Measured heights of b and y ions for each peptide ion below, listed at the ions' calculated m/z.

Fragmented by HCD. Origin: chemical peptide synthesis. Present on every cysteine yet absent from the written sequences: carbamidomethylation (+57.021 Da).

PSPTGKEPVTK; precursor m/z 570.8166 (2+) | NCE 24
  147.113;3 (y1)
  185.092;11 (b2)
  248.160;2 (y2)
  383.193;2 (b4)
  430.248;2 (y8²⁺)
  444.282;4 (y4)
  478.774;100 (y9²⁺)
  522.290;17 (y10²⁺)
  758.441;3 (y7)
  859.488;3 (y8)
  956.541;16 (y9)
  1043.573;2 (y10)

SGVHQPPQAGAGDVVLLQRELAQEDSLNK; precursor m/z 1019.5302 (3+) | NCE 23
  147.113;1 (y1)
  244.129;1 (b3)
  261.156;1 (y2)
  381.188;5 (b4)
  461.272;3 (y4)
  509.247;32 (b5)
  576.299;1 (y5)
  606.299;1 (b6)
  651.315;1 (b14²⁺)
  705.341;1 (y6)
  757.392;1 (b16²⁺)
  831.411;1 (b8)
  833.400;1 (y7)
  902.448;1 (b9)
  904.437;1 (y8)
  928.018;1 (y16²⁺)
  1020.535;100 (b20²⁺)
  1077.077;1 (b21²⁺)
  1078.071;1 (y20²⁺)
  1112.595;1 (b22²⁺)
  1113.590;1 (y21²⁺)
  1176.625;1 (b23²⁺)
  1202.555;1 (b13)
  1226.146;2 (y23²⁺)
  1241.146;1 (b24²⁺)
  1274.672;30 (y24²⁺)
  1298.659;2 (b25²⁺)
  1338.701;2 (y25²⁺)
  1342.175;1 (b26²⁺)
  1398.717;1 (b27²⁺)
  1455.739;1 (b28²⁺)
  1456.765;1 (y27²⁺)

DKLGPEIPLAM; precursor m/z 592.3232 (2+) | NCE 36
  150.058;100 (y1)
  221.095;58 (y2)
  244.129;8 (b2)
  320.669;1 (b6²⁺)
  334.180;4 (y3)
  357.213;7 (b3)
  377.211;4 (b7²⁺)
  414.235;6 (b4)
  425.737;14 (b8²⁺)
  431.232;39 (y4)
  511.287;3 (b5)
  517.798;2 (b10²⁺)
  544.316;2 (y5)
  640.330;17 (b6)
  753.414;68 (b7)
  770.412;1 (y7)
  827.433;1 (y8)
  850.467;8 (b8)
  940.517;1 (y9)
  963.551;27 (b9)
  1034.588;11 (b10)